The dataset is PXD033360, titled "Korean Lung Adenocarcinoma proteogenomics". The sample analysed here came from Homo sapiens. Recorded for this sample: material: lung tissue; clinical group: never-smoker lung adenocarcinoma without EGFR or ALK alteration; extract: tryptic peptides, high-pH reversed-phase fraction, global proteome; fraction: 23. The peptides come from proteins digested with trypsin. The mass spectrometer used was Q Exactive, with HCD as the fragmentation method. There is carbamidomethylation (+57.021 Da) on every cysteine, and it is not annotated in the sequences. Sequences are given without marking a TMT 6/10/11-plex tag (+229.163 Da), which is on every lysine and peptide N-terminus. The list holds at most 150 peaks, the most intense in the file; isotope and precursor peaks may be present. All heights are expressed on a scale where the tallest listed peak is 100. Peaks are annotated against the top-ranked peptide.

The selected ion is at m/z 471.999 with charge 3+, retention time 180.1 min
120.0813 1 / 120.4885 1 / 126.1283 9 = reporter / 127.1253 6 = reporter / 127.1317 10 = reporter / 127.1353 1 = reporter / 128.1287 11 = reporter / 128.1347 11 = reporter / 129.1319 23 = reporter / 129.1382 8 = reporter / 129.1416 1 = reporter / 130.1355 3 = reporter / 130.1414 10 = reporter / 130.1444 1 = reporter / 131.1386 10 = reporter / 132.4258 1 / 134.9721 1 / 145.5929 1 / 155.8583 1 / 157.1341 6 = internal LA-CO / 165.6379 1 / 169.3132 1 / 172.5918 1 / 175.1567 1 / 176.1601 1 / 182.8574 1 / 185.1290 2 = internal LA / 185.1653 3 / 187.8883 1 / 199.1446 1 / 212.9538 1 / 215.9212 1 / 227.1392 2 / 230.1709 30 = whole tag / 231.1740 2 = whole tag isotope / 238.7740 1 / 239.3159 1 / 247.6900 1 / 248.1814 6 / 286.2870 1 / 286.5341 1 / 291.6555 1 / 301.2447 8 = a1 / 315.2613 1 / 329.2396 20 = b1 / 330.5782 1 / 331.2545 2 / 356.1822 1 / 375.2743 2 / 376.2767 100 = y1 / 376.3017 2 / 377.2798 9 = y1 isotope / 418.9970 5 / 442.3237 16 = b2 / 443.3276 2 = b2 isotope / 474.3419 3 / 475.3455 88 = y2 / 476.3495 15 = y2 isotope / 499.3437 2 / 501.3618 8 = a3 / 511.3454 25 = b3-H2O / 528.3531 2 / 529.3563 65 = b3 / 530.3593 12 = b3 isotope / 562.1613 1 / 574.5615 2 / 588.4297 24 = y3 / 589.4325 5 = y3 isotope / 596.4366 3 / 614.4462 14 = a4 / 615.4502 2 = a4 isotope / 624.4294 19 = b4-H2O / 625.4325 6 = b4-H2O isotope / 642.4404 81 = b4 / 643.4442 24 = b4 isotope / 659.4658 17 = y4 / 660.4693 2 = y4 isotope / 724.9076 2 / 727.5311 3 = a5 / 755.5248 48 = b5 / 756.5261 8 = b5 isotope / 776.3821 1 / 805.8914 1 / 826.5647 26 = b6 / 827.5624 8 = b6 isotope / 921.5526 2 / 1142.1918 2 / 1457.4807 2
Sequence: VLSLLALVK [secure]
PTMs: only the fixed ones; Matched intensity: 92%; Cleavages seen: 8 of 8; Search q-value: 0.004; Observed mass: 1412.975 Da